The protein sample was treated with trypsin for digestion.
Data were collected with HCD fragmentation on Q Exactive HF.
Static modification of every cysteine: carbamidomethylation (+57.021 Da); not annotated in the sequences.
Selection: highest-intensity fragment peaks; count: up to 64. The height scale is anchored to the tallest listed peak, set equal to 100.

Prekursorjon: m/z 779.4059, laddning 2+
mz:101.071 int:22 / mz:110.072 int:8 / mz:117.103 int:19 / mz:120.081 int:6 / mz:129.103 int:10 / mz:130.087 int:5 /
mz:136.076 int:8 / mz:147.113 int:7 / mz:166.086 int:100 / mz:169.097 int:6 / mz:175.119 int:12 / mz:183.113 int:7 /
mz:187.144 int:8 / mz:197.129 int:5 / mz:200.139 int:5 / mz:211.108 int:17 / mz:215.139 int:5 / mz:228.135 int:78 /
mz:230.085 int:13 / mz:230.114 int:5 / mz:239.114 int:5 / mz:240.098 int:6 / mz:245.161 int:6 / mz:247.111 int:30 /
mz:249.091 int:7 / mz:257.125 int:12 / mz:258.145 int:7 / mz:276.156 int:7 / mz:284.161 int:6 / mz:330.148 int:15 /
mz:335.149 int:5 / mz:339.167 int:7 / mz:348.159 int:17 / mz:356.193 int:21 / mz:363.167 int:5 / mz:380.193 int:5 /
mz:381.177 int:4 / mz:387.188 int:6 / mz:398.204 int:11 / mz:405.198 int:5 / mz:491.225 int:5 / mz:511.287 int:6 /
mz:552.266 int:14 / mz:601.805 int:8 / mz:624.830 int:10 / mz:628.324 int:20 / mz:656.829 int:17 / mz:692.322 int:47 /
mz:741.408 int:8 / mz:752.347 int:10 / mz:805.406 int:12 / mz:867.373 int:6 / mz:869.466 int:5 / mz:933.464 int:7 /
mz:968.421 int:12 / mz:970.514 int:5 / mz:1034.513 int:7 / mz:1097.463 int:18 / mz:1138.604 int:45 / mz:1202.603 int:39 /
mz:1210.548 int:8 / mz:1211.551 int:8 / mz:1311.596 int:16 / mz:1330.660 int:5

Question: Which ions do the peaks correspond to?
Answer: 101.071 (imm Q), 175.119 (y1), 200.139 (a2), 211.108 (b2-NH3), 228.135 (b2), 335.149 (y2), 339.167 (b3-NH3), 356.193 (b3), 398.204 (int(QPAT)), 511.287 (int(PATQL)), 601.805 (y10^2), 628.324 (y5-CH4SO), 656.829 (y11-H2O^2), 692.322 (y5), 741.408 (y6-CH4SO), 805.406 (y6), 869.466 (y7-CH4SO), 933.464 (y7), 970.514 (y8-CH4SO), 1034.513 (y8), 1138.604 (y10-CH4SO), 1202.603 (y10), 1330.660 (y11)

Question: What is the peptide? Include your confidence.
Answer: VQQPATQLPIM[Oxidation]CR
Certainty: 0.99

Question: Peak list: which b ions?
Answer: b2 and b3.

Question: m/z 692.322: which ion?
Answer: m/z: 692.322 | Ion: y5 | Description: the last 5 residues (PIMCR), charge 1+

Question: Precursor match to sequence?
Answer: Since the calculated m/z is 779.3974, the error works out to +10.9 ppm.